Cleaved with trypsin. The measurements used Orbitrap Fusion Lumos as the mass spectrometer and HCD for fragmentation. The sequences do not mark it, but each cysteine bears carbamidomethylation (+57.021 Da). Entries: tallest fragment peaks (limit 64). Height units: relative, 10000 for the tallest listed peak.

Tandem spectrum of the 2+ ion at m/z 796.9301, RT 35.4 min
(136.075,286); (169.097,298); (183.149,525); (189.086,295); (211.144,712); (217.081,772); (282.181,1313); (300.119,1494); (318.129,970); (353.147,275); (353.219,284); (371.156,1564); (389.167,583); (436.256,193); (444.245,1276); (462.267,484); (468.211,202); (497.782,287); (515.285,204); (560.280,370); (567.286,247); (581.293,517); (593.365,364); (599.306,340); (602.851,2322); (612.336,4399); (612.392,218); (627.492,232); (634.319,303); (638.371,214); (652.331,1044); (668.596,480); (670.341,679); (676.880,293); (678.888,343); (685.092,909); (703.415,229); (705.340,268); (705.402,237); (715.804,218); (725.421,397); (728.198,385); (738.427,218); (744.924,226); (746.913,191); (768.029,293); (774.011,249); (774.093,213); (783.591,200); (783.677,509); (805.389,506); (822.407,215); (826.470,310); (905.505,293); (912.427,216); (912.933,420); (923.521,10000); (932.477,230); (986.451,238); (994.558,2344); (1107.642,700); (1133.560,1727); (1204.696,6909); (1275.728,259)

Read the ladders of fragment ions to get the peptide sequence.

The precursor sits at m/z 796.9301 with charge 2+, so the neutral mass is 1591.846 Da.

We read the y series from the C-terminus, starting from water plus a proton (19.018):
y? 444.245: +425.227 = residues not identified by this step
y? 515.285: +71.040 = A
y? 612.336: +97.051 = P
y? 725.421: +113.085 = L/I
y? 826.470: +101.049 = T
y? 923.521: +97.051 = P
y? 994.558: +71.037 = A
y? 1107.642: +113.084 = L/I
y? 1204.696: +97.054 = P
y? 1275.728: +71.032 = A
From the final y ion to the whole peptide (MH+): 317.12 = a gap, perhaps M + W

Here is the b series, read from the N-terminus and starting from a proton (1.007):
b2 217.081: +216.074 = a gap, perhaps D + T, or E + S
b3 318.129: +101.048 = T
b4 389.167: +71.038 = A
b6 599.306: +210.139 = a gap, perhaps L/I + P
b7 670.341: +71.035 = A

What the steps support is [216.074]TAPLAPTLPA[425.227]; they leave the rest open. Each L may be isoleucine.

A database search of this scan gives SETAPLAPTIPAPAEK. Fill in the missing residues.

The gap of 216.074 is SE, calculated 216.075.
The gap of 425.227 is PAEK, calculated 425.227.
Total: 1591.846 Da calculated, 1591.846 Da from the precursor.

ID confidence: secure, 99%
Fragment matches:
mz,ion
169.097,AP internal
183.149,PL-CO internal
189.086,a2
211.144,PL internal
217.081,b2
282.181,APL internal
300.119,b3-H2O
318.129,b3
353.219,APLA internal
371.156,b4-H2O
389.167,b4
444.245,y4
462.267,y9++
468.211,b5-H2O
497.782,y10++
515.285,y5
581.293,b6-H2O
593.365,PLAPTI internal
599.306,b6
602.851,y12++
612.336,y6
638.371,y13++
652.331,b7-H2O
670.341,b7
725.421,y7
826.470,y8
905.505,y9-H2O
923.521,y9
994.558,y10
1107.642,y11
1204.696,y12
1275.728,y13